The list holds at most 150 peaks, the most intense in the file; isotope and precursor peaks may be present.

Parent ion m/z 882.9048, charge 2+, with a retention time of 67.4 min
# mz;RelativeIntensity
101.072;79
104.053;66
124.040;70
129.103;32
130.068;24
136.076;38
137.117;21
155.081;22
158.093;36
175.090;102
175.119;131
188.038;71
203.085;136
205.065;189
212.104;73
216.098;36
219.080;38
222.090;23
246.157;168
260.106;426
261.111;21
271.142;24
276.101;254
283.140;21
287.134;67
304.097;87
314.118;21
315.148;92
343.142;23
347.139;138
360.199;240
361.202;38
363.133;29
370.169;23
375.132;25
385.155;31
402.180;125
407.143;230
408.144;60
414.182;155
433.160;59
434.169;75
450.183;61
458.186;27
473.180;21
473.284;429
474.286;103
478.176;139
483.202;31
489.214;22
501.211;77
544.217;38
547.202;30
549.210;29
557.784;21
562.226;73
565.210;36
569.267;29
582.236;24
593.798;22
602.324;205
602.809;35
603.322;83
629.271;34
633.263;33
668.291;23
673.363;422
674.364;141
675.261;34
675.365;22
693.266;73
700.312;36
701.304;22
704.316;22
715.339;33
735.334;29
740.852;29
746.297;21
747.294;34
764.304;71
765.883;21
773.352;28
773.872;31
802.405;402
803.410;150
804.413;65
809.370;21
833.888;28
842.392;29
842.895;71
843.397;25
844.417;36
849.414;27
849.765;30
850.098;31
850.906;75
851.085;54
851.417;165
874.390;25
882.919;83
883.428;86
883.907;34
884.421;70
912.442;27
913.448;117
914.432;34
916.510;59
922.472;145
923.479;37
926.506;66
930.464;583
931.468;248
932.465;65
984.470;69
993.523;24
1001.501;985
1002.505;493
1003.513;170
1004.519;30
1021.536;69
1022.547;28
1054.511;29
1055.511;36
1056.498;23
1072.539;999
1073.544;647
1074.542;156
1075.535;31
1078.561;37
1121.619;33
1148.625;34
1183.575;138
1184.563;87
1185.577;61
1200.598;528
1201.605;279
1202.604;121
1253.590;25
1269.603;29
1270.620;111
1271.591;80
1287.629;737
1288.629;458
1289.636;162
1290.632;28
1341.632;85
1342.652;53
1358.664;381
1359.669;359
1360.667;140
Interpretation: MAGM[+15.9949]ASQAAQEAEINAR
Certainty: favoured, 80%
Other candidates: M[+15.9949]AGMASQAAQEAEINAR - outside chance, 20%
Localization is not certain.
Source protein: Laminin subunit gamma-1 (LAMC1, P11047) | Position in protein: 1488-1504 | Observed mass: 1763.795 Da
Explained peaks under the best match: 101.072 is immonium Q | 104.053 is immonium M | 158.093 is y1-17 | 175.090 is a2 | 175.119 is y1 | 203.085 is b2 | 205.065 is GM[+15.9949] internal | 216.098 is SQ internal | 219.080 is M[+15.9949]A internal | 246.157 is y2 | 260.106 is b3 | 261.111 is b3 isotope | 271.142 is QAA internal | 276.101 is AGM[+15.9949] internal | 287.134 is ASQ internal | 343.142 is b4-64 | 347.139 is AGM[+15.9949]A internal | 360.199 is y3 | 361.202 is y3 isotope | 363.133 is GM[+15.9949]AS internal | 407.143 is b4 | 408.144 is b4 isotope | 414.182 is b5-64 | 434.169 is M[+15.9949]ASQ internal | 450.183 is a5 | 458.186 is QEAE internal | 473.284 is y4 | 474.286 is y4 isotope | 478.176 is b5 | 501.211 is b6-64 | 547.202 is b6-18 | 565.210 is b6 | 602.324 is y5 | 603.322 is y5 isotope | 629.271 is b7-64 | 673.363 is y6 | 674.364 is y6 isotope | 675.261 is b7-18 | 675.365 is y6 2nd isotope | 693.266 is b7 | 700.312 is b8-64 | 746.297 is b8-18 | 764.304 is b8 | 773.352 is y15-17^2+ | 802.405 is y7 | 803.410 is y7 isotope | 804.413 is y7 2nd isotope | 850.906 is prec-64^2+ | 874.390 is prec-17^2+ | 930.464 is y8 | 931.468 is y8 isotope | 932.465 is y8 2nd isotope | 984.470 is y9-17 | 1001.501 is y9 | 1002.505 is y9 isotope | 1003.513 is y9 2nd isotope | 1004.519 is y9 3rd isotope | 1055.511 is y10-17 | 1072.539 is y10 | 1073.544 is y10 isotope | 1074.542 is y10 2nd isotope | 1183.575 is y11-17 | 1200.598 is y11 | 1201.605 is y11 isotope | 1202.604 is y11 2nd isotope | 1287.629 is y12 | 1288.629 is y12 isotope | 1289.636 is y12 2nd isotope | 1290.632 is y12 3rd isotope | 1341.632 is y13-17 | 1358.664 is y13 | 1359.669 is y13 isotope | 1360.667 is y13 2nd isotope

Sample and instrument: Taxon: Homo sapiens. The sample: material: cultured cells; method: SILAC triplex (light, medium, heavy), Q Exactive HCD DDA; mixed cell types: embryonic stem cells, embryonic stem cell-derived MSC, bone marrow-derived MSC; extract: chromatin-bound protein fraction; fraction: 2. Fragmentation method: HCD.